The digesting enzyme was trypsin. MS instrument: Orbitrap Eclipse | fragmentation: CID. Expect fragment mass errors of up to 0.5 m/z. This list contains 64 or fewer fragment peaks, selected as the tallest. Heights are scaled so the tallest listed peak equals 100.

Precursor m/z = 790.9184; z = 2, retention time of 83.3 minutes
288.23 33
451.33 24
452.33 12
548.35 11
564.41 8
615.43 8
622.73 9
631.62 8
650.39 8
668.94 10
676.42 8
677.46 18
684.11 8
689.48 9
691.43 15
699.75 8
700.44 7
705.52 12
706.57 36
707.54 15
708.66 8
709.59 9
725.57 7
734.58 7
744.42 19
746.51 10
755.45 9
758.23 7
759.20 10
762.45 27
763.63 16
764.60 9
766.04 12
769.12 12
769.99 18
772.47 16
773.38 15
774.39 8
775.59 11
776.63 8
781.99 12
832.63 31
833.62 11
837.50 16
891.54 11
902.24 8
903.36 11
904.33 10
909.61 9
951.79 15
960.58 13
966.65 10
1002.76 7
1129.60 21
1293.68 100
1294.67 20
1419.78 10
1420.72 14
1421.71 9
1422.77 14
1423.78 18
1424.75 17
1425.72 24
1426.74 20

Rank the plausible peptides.
(tmtpro)-FYEFSLSDLR (confidence 0.99)

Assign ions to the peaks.
- 288.23: y2
- 452.33: b1
- 615.43: b2
- 744.42: b3
- 781.99: precursor-H2O++
- 837.50: y7
- 891.54: b4
- 960.58: b5-H2O
- 966.65: y8
- 1129.60: y9
- 1293.68: b8
- 1294.67: b8 M+1

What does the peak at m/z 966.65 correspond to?
You are looking at y8 at m/z 966.65, which corresponds to the last 8 residues (EFSLSDLR), charge 1+.

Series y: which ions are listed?
y2, y7, y8 and y9.

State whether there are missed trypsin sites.
No missed sites.

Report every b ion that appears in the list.
b1, b2, b3, b4 and b8.